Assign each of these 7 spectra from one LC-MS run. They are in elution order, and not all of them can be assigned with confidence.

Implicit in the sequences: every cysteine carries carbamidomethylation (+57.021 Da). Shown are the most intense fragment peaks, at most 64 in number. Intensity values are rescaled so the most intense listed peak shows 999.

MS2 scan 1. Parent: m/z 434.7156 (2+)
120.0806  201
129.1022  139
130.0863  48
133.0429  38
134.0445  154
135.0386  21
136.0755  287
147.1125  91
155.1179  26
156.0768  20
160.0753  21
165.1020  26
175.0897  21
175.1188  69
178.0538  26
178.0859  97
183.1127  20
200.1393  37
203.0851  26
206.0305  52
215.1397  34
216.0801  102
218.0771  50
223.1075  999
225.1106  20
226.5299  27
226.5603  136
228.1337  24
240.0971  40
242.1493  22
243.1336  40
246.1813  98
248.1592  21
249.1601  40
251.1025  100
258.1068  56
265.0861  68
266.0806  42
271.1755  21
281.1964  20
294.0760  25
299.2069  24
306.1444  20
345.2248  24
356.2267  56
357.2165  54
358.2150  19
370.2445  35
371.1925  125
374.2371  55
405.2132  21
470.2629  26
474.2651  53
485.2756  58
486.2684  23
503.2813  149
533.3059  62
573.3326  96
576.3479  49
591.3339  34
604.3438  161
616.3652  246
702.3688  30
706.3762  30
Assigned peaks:
134.04	y1
136.08	Imm-Y
183.11	b2-NH3
200.14	b2
265.09	y2
281.20	b3-H2O
299.21	b3
370.24	b4
533.31	b5
576.35	a6
604.34	b6
Proposed peptide: KAVAYAMD (good, 85%)
Modifications: none
Chemical formula: C38H61N9O12S
Mass error: +0.7 ppm
Bonds covered: 6 of 7
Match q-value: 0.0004
Cleavage: one end was not made by the enzyme

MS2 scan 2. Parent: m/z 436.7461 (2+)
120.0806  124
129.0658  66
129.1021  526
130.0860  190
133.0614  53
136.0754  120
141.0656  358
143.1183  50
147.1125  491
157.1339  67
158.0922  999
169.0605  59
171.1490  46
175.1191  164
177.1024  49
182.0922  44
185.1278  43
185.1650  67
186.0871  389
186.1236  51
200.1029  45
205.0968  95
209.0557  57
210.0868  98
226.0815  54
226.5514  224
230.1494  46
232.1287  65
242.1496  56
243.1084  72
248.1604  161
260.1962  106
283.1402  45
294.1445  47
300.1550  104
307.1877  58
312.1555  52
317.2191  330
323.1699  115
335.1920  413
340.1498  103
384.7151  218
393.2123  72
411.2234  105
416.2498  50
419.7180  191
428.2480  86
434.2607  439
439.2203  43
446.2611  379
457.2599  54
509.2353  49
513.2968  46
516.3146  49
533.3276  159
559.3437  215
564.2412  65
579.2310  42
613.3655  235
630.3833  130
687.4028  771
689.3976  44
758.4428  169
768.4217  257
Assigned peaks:
129.07	internal AG
129.10	y1-H2O
130.09	y1-NH3
147.11	y1
157.13	internal AI-CO
158.09	a2
169.06	b2-NH3
185.13	internal AI
186.09	b2
200.10	internal AGA
226.08	b3-NH3
242.15	internal GAI
243.11	b3
260.20	y2
300.16	internal IEG
317.22	y3
428.25	y4-H2O
446.26	y4
559.34	y5
630.38	y6
687.40	y7
758.44	y8
Proposed peptide: NAGAIEGLK (firm, 99%)
Modifications: none
Chemical formula: C37H65N11O13
Mass error: +1.5 ppm
Bonds covered: 8 of 8
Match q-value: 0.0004
Cleavage: one end was not made by the enzyme

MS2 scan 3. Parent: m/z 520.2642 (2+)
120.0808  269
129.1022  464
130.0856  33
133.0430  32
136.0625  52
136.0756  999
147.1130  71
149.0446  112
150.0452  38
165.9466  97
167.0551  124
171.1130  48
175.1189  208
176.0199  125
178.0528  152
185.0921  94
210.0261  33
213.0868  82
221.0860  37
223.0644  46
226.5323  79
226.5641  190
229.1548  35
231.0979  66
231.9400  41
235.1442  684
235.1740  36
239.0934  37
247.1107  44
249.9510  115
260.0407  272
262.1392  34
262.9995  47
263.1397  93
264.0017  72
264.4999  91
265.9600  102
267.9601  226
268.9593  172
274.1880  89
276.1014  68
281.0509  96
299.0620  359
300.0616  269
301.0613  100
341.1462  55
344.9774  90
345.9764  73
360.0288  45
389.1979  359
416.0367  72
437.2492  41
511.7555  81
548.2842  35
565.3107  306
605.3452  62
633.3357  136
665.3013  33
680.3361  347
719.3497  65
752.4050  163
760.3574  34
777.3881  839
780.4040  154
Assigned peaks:
136.08	Imm-Y
175.12	y1
185.09	internal PD-CO
213.09	internal PD
235.14	a2
263.14	b2
274.19	y2
341.15	internal PDQ
389.20	y6^2
437.25	y3
511.76	parent-NH3^2
548.28	y4-NH3
565.31	y4
680.34	y5
760.36	y6-NH3
777.39	y6
Proposed peptide: YVPDQYVR (firm, 99%)
Modifications: none
Chemical formula: C48H70N12O14
Mass error: +0.4 ppm
Bonds covered: 6 of 7
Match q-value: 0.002
Cleavage: one end was not made by the enzyme

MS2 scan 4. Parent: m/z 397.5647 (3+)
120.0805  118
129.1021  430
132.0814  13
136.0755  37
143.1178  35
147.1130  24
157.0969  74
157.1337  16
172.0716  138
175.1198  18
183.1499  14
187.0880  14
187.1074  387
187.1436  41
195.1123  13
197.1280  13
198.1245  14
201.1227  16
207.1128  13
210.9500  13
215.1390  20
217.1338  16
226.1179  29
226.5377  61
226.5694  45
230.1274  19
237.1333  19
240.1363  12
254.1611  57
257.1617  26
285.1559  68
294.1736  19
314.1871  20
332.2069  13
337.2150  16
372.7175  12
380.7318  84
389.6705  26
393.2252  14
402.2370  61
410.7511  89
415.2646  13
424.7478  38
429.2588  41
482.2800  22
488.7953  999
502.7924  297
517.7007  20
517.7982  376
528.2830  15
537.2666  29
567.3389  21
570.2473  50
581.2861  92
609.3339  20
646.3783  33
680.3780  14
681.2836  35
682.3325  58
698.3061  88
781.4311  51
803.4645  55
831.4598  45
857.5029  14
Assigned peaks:
120.08	Imm-F
129.10	a2
157.10	b2
187.11	y2
195.11	internal PP
197.13	internal VP
254.16	internal PR
332.21	b6^2
380.73	b7^2
393.23	b4-NH3
429.26	b8^2
502.79	b9^2
517.80	y9^2
528.28	y5
646.38	b6-NH3
781.43	y7
857.50	b8
Proposed peptide: GVPRPRPPFPA (firm, 99%)
Modifications: none
Chemical formula: C56H87N17O12
Mass error: +0.2 ppm
Bonds covered: 6 of 10
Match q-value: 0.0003
Cleavage: one end was not made by the enzyme

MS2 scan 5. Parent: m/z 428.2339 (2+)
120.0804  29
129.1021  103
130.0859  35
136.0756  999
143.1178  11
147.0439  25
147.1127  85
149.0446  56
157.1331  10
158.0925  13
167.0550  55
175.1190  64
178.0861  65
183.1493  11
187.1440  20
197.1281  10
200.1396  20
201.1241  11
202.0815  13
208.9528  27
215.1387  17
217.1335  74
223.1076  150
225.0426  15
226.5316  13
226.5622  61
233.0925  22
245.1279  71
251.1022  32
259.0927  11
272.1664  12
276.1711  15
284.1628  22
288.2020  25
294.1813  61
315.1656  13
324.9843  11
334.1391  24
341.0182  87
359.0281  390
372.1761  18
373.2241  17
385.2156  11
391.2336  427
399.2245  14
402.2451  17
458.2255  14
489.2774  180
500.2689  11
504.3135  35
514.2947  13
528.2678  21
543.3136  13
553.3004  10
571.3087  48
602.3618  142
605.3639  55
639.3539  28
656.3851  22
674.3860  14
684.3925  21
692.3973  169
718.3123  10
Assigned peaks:
120.08	Imm-F
129.10	y1-H2O
130.09	y1-NH3
136.08	Imm-Y
147.11	y1
187.14	internal TL-CO
197.13	internal TL-H2O
215.14	internal TL
217.13	internal PF-CO
223.11	a2
233.09	b2-H2O
245.13	internal PF
251.10	b2
276.17	y2-H2O
294.18	y2
334.14	b3-H2O
373.22	y3-H2O
391.23	y3
399.22	internal STLP
504.31	y4
605.36	y5
674.39	y6-H2O
692.40	y6
Proposed peptide: YSTLPFK (firm, 99%)
Modifications: none
Chemical formula: C42H62N8O11
Mass error: -0.7 ppm
Bonds covered: 6 of 6
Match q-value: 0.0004
Cleavage: one end was not made by the enzyme

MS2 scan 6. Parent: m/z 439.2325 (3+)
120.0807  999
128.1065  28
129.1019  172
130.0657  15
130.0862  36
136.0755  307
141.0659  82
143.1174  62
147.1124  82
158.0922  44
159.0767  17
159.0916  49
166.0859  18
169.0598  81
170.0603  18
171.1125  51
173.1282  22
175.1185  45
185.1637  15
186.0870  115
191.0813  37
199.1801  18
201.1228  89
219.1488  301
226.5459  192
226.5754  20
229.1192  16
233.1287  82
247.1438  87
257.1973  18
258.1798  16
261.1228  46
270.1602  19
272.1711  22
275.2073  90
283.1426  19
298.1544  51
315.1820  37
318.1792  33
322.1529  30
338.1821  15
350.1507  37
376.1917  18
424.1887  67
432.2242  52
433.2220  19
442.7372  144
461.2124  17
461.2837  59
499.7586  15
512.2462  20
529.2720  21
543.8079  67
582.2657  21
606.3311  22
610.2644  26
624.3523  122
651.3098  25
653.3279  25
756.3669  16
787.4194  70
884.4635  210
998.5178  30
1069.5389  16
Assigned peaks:
120.08	Imm-F
129.10	y1-H2O
130.09	y1-NH3
136.08	Imm-Y
143.12	internal VA-CO
147.11	y1
158.09	internal AN-CO
159.09	Imm-W
171.11	internal VA
186.09	internal AN
219.15	a2
233.13	internal PY-CO
247.14	b2
257.20	y2-H2O
258.18	y2-NH3
261.12	internal PY
275.21	y2
315.18	internal WK
318.18	b3
322.15	internal YW-CO
350.15	internal YW
424.19	internal PYY
432.22	b4
433.22	parent-H2O^3
442.74	y6^2
461.28	y3
499.76	y7^2
512.25	b5-NH3
529.27	b5
610.26	internal PYYW
624.35	y4
787.42	y5
884.46	y6
998.52	y7
1069.54	y8
Proposed peptide: FVANPYYWKK (fair, 75%)

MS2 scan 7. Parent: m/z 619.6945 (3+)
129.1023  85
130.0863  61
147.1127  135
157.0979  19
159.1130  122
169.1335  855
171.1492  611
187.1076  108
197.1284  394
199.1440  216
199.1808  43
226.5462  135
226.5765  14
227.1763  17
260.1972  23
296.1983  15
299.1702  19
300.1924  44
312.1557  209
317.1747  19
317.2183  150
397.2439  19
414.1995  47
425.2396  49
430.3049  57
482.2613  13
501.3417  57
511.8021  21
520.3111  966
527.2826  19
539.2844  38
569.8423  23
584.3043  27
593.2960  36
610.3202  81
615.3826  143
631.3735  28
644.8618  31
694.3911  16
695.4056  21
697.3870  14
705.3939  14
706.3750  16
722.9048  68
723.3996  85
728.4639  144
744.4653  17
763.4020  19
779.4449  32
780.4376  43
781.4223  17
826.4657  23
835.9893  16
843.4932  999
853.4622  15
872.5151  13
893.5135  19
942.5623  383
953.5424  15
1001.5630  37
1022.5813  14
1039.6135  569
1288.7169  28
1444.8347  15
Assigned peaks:
129.10	y1-H2O
130.09	y1-NH3
147.11	y1
159.11	a2
187.11	b2
260.20	y2
300.19	b3
631.37	y5
644.86	y11^2
694.39	y12^2
722.90	y13^2
744.47	y6
779.44	y14^2
835.99	y15^2
872.52	y7
1001.56	y8
1288.72	y11
Proposed peptide: SVILGVSSLEQLKENIK (good, 90%)
Modifications: none
Chemical formula: C82H145N21O27
Mass error: -0.1 ppm
Bonds covered: 11 of 16
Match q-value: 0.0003
Cleavage: one end was not made by the enzyme

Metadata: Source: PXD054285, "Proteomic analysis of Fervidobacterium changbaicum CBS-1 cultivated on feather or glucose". Species sampled: Fervidobacterium changbaicum. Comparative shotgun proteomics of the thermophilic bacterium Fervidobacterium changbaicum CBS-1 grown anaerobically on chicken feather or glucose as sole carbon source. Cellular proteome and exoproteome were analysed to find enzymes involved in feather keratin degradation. Conditions of this sample: strain: CBS-1; genome: CP026721. Digest: trypsin. Instrument: Orbitrap Exploris 480.